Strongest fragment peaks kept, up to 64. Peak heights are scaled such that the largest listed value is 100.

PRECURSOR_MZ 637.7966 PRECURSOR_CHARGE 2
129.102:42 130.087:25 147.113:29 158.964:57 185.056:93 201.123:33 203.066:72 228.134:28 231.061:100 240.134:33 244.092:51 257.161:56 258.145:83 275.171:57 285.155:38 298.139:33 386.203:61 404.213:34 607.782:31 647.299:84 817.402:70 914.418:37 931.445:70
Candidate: DDINGLNEEQK 0.99
Mods: none
Precursor error: +0.0 ppm
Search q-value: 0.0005
Neutral mass: 1273.579 Da
Matched peaks:
147.113: y1
275.171: y2
404.213: y3
647.299: y5
817.402: y7
931.445: y8
231.061: b2
129.102: y1-H2O
130.087: y1-NH3
257.161: y2-H2O
258.145: y2-NH3
386.203: y3-H2O
914.418: y8-NH3
203.066: a2
228.134: IN internal
244.092: NE internal
285.155: ING internal

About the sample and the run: Organism(s): Rattus norvegicus. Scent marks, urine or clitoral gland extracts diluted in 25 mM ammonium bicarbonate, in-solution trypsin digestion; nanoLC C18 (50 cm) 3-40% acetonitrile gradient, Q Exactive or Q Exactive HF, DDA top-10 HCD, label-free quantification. Conditions of this sample: method: nanoLC-MS/MS, data-dependent acquisition, label-free. The proteins were cleaved with trypsin.